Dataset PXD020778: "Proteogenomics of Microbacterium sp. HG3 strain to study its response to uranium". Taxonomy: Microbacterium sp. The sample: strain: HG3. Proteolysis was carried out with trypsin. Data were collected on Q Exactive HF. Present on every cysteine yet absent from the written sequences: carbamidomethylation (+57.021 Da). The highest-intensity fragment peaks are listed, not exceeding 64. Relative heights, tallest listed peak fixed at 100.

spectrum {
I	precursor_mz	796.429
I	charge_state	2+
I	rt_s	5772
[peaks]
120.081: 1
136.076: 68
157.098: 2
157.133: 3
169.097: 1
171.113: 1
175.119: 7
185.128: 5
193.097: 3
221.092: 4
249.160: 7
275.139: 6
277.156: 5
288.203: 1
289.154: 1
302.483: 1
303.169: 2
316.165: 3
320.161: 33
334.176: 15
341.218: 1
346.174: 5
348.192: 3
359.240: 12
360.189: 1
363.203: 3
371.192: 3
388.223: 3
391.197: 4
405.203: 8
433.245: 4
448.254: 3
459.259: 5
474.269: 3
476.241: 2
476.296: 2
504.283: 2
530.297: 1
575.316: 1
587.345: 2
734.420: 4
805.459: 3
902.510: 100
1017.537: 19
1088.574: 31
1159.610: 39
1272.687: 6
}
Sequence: VGYLAADPAFIDALR 0.99
Monoisotopic mass: 1590.8406 Da | Share of listed intensity explained: 89% | Precursor neutral mass: 1590.843 Da | Order not fixed by the main ion series: V1-G2
Peak annotations: y8 902.510, imm. Y 136.076, y11 1159.610, b3 320.161, y10 1088.574, y9 1017.537, int GYL 334.176, y3 359.240, y1 175.119, int YL-28 249.160, y12 1272.687, int LA 185.128, int YL 277.156, int GY 221.092, y6 734.420, b4 433.245, int LA-28 157.133, y7 805.459, y4 474.269, int LAAD 371.192, int YLA 348.192, int GY-28 193.097, int PAF 316.165, b5 504.283, b2 157.098, y5 587.345, y2 288.203, imm. F 120.081, b6 575.316, int PA 169.097